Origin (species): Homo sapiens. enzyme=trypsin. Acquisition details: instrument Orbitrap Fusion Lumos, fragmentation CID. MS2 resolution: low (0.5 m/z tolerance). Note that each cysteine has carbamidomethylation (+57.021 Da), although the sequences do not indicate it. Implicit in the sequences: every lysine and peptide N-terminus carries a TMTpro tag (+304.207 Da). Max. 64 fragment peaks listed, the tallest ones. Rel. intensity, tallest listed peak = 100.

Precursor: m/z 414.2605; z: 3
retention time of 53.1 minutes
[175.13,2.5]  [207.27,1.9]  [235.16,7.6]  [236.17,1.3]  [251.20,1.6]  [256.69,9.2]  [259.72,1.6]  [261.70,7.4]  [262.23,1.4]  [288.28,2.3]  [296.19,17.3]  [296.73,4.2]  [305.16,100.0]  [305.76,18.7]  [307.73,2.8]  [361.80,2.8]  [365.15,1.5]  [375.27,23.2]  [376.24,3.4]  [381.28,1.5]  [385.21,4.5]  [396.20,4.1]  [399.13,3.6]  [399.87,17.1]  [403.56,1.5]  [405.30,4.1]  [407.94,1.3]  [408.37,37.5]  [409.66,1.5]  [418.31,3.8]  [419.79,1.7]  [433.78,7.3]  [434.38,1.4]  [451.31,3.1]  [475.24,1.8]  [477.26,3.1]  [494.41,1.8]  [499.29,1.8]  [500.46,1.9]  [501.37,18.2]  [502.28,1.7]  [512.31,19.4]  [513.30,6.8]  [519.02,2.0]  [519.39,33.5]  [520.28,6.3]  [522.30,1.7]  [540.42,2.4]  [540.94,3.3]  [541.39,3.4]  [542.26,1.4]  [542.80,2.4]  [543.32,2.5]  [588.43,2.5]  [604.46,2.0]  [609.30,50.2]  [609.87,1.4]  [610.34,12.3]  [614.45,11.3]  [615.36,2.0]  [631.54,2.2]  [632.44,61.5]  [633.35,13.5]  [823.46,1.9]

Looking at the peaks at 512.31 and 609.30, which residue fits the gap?
The two peaks differ by 96.99; this matches proline (P), residue mass 97.05.

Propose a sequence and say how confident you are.
LTLPHSIR (0.99)

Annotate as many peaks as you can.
{"175.13": "y1", "256.69": "y4^2", "288.28": "y2", "296.19": "y5-H2O^2", "305.16": "y5^2", "361.80": "y6^2", "375.27": "y3", "376.24": "y3 iso1", "408.37": "precursor-H2O^3", "418.31": "b1", "433.78": "b5^2", "477.26": "b6^2", "501.37": "b2-H2O", "502.28": "b2-H2O iso1", "512.31": "y4", "513.30": "y4 iso1", "519.39": "b2", "520.28": "b2 iso1", "604.46": "a3", "609.30": "y5", "614.45": "b3-H2O", "615.36": "b3-H2O iso1", "632.44": "b3", "633.35": "b3 iso1", "823.46": "y7"}

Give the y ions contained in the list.
y1, y2, y3, y4, y5, y6 and y7.